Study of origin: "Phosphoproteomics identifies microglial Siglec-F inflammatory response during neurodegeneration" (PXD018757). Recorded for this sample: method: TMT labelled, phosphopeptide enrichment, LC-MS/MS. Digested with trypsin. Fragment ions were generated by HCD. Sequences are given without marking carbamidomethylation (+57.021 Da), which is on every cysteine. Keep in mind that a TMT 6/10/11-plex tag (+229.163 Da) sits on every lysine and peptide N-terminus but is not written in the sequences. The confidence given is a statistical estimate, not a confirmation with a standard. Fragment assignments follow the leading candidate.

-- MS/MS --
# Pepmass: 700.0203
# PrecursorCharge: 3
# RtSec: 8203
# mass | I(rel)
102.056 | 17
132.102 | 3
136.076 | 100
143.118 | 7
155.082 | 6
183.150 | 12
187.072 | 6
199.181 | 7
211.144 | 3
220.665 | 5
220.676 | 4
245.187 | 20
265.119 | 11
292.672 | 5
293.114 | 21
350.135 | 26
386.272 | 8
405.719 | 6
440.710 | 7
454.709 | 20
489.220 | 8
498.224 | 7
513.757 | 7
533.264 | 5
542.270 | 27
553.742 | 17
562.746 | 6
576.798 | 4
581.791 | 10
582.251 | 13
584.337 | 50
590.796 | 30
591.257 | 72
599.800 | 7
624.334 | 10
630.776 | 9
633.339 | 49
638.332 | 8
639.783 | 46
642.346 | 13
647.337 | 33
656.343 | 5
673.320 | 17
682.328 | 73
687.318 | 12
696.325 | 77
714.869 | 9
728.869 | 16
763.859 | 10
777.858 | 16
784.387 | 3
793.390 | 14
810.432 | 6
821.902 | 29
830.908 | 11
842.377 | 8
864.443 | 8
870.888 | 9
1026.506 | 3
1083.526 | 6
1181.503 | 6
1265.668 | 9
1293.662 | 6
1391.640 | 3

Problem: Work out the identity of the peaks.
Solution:
  102.056 immonium E
  132.102 y1
  136.076 immonium Y
  155.082 internal-GP
  183.150 internal-PI-28
  187.072 internal-EG
  211.144 internal-PI
  245.187 y2
  265.119 internal-YE-28
  292.672 b3-98(2+)
  293.114 internal-YE
  350.135 internal-YEG
  386.272 b1
  405.719 b5-98(2+)
  454.709 b5(2+)
  489.220 b6-18(2+)
  498.224 b6(2+)
  513.757 b7-98(2+)
  542.270 b8-98(2+)
  553.742 b7-18(2+)
  562.746 b7(2+)
  582.251 b8-18(2+)
  584.337 b3-98
  590.796 b9-98(2+)
  591.257 b8(2+)
  630.776 b9-18(2+)
  639.783 b9(2+)
  647.337 b10-98(2+)
  687.318 b10-18(2+)
  696.325 b10(2+)
  728.869 b11-98(2+)
  777.858 b11(2+)
  793.390 b12-98(2+)
  810.432 b5-98
  821.902 b13-98(2+)
  842.377 b12(2+)
  870.888 b13(2+)
  1026.506 b7-98
  1083.526 b8-98
  1181.503 b8
  1293.662 b10-98
  1391.640 b10

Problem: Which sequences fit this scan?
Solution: RES[+79.9663]PESEGPIYEGLIL (high)

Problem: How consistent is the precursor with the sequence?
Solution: Error in ppm: +7.5 (calculated m/z 700.0151).

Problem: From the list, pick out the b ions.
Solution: b1, b5, b6, b7, b8, b9, b10, b11, b12 and b13.

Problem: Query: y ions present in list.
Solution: y1 and y2.

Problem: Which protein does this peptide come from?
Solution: Vacuolar protein sorting-associated protein 35 (Vps35, Q9EQH3), residues 781 to 796.